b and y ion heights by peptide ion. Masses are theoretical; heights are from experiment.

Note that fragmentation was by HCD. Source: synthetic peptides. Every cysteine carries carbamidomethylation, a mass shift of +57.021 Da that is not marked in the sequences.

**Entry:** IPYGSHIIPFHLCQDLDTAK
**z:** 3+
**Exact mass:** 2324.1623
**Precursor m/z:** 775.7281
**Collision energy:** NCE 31
m/z	height	annotation
147.113	68	y1
211.144	42	b2
218.150	29	y2
319.198	68	y3
328.164	8	b6²⁺
374.207	5	b3
384.706	8	b7²⁺
431.229	5	b4
434.225	18	y4
547.309	47	y5
563.308	11	b10²⁺
600.788	53	y10²⁺
631.838	34	b11²⁺
655.320	68	b6
662.336	16	y6
688.380	5	b12²⁺
722.848	79	y12²⁺
768.404	100	b7
779.390	47	y13²⁺
790.394	21	y7
835.932	8	y14²⁺
881.488	58	b8
889.938	26	b15²⁺
904.462	26	y15²⁺
947.978	32	y16²⁺
950.425	100	y8
976.488	37	y17²⁺
1003.993	18	b17²⁺
1058.020	29	y18²⁺
1063.509	84	y9
1106.546	24	y19²⁺
1125.609	37	b10
1262.668	8	b11
1444.689	55	y12
1557.773	8	y13

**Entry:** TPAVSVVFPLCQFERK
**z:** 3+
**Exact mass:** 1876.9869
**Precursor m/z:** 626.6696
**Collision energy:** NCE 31
m/z	height	annotation
147.113	9	y1
199.108	33	b2
270.145	52	b3
303.214	10	y2
369.213	15	b4
432.257	6	y3
434.211	12	y6²⁺
490.753	2	y7²⁺
539.279	82	y8²⁺
555.314	13	b6
579.325	13	y4
612.813	58	y9²⁺
654.382	23	b7
662.348	31	y10²⁺
707.383	20	y5
711.882	14	y11²⁺
755.398	75	y12²⁺
801.451	13	b8
804.932	37	y13²⁺
840.451	34	y14²⁺
867.414	49	y6
888.977	3	y15²⁺
980.498	17	y7
1077.551	100	y8
1224.619	27	y9
1323.688	9	y10

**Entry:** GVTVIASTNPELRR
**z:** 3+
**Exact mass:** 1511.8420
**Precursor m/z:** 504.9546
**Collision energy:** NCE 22
m/z	height	annotation
157.097	8	b2
258.145	8	b3
357.213	6	b4
443.249	3	y7²⁺
470.297	3	b5
486.765	15	y8²⁺
522.283	50	y9²⁺
578.825	100	y10²⁺
628.366	27	b7
678.883	60	y12²⁺

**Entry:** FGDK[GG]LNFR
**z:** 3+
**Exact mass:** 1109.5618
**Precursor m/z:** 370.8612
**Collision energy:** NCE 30
m/z	height	annotation
175.119	39	y1
205.097	14	b2
281.635	1	b4²⁺
320.124	10	b3
322.187	51	y2
396.230	4	y5²⁺
436.230	100	y3
453.743	7	y6²⁺
549.314	58	y4
562.262	5	b4
675.346	2	b5
791.452	2	y5
906.479	3	y6

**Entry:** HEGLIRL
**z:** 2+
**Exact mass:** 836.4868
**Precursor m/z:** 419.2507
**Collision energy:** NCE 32
m/z	height	annotation
132.102	7	y1
267.109	41	b2
288.203	7	y2
324.130	2	b3
353.703	6	b6²⁺
401.287	7	y3
437.214	8	b4
514.371	3	y4
550.298	3	b5
571.393	94	y5
700.435	100	y6

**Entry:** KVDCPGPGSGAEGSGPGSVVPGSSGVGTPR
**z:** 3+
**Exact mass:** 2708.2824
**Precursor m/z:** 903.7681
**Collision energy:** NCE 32
m/z	height	annotation
272.172	3	y2
343.198	3	b3
430.241	3	y4
457.738	20	y10²⁺
503.228	6	b4
507.272	3	y11²⁺
586.331	3	y6
657.302	3	b6
673.363	3	y7
677.360	1	y15²⁺
678.796	1	b15²⁺
755.833	2	b17²⁺
760.395	3	y8
799.349	4	b18²⁺
811.377	1	b8
817.416	8	y9
848.883	1	b19²⁺
898.409	4	b9
914.469	100	y10
1013.537	25	y11
1026.467	4	b11
1112.606	6	y12
1155.510	5	b12
1199.638	2	y13
1212.531	2	b13
1256.659	1	y14
1299.563	5	b14
1353.712	2	y15
1356.585	8	b15
1696.760	1	b19
1795.828	2	b20